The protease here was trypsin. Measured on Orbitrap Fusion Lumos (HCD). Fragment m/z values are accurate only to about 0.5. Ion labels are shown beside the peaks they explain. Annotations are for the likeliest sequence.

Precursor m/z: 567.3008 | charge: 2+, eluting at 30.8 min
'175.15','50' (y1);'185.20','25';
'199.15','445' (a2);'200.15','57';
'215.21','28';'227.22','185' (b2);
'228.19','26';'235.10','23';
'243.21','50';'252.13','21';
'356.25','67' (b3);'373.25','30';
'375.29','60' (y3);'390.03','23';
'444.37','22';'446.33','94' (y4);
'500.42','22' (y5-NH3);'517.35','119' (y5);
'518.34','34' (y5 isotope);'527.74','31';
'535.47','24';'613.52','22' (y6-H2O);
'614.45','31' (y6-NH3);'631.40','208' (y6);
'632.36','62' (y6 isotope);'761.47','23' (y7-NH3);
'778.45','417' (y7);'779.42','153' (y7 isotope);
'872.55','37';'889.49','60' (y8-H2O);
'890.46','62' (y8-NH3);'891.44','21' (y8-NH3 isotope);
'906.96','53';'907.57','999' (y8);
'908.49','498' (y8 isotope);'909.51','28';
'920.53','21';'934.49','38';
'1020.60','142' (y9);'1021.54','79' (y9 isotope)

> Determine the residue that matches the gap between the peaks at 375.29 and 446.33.
The distance between the peaks is 71.04, which fits the residue mass of alanine (A), 71.04.

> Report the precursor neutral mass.
Take the m/z, subtract 1.00728, multiply what remains by 2, and you get 1132.587 Da.

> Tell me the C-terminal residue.
R = arginine.

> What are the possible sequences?
IIEFNAAAER
Match confidence: almost certain

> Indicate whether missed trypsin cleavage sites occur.
There are none.

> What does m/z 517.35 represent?
The peak at m/z 517.35 is y5: the last 5 residues (AAAER), charge 1+.

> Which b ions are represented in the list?
b2 and b3.

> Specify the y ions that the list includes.
y1, y3, y4, y5, y6, y7, y8 and y9.